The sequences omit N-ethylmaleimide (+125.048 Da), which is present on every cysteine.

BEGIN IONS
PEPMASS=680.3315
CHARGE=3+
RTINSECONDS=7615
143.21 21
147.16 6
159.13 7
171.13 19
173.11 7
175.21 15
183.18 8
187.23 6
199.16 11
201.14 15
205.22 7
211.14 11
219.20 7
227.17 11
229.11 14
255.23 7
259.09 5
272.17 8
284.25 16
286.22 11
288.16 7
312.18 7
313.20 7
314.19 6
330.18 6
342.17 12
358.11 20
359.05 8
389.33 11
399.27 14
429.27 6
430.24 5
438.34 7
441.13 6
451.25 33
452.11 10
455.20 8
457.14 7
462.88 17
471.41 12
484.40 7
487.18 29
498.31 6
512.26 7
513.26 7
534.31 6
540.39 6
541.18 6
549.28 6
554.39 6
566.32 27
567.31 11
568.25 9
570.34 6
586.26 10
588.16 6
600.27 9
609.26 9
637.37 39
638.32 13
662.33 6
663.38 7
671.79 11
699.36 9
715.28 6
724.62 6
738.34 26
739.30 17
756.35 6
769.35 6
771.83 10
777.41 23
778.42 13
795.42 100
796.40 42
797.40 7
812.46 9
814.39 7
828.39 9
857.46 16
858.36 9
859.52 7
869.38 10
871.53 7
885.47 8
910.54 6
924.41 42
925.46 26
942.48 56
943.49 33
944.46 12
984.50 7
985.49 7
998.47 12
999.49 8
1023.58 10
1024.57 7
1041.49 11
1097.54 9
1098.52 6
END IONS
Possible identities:
- GLLDLCEEVFGTADLYR (high)
Elemental formula: C91H139N21O30S; Monoisotopic mass: 2037.9717 Da; Explained intensity: 44%; Cleavages seen: 12 of 16; Source protein: DnaJ homolog subfamily C member 9 (DNAJC9, Q8WXX5); Position in protein: 2-18; Organism: Homo sapiens; Observed mass: 2037.973 Da; Stretches of unproven order: G1-L2, L5-E7, L15-Y16
Fragment assignments: 171.13 (b2), 175.21 (y1), 284.25 (b3), 399.27 (b4), 451.25 (y3), 452.11 (y3 isotope), 462.88 (y8-H2O++), 566.32 (y4), 567.31 (y4 isotope), 637.37 (y5), 638.32 (y5 isotope), 738.34 (y6), 777.41 (y7-H2O), 795.42 (y7), 796.40 (y7 isotope), 869.38 (b7), 942.48 (y8), 943.49 (y8 isotope), 998.47 (b8), 999.49 (b8 isotope), 1023.58 (y9-H2O), 1041.49 (y9), 1097.54 (b9), 1098.52 (b9 isotope)

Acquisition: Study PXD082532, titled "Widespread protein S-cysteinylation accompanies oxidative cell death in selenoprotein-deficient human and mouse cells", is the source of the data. Organisms in this study: Homo sapiens and Mus musculus. In situ TCA precipitation, lysis with NEM thiol blocking, acetone re-precipitation, in-gel trypsin digestion; C18 nanoLC 130-min gradient, Orbitrap Fusion Lumos with FAIMS (-40/-55/-70 V), DDA with HCD and ion-trap MS2. Sample conditions: extract: in-gel tryptic digest. Proteolysis was carried out with trypsin. The instrument in this experiment was Orbitrap Fusion Lumos; ions were fragmented by HCD. MS2 resolution: low (0.5 m/z tolerance).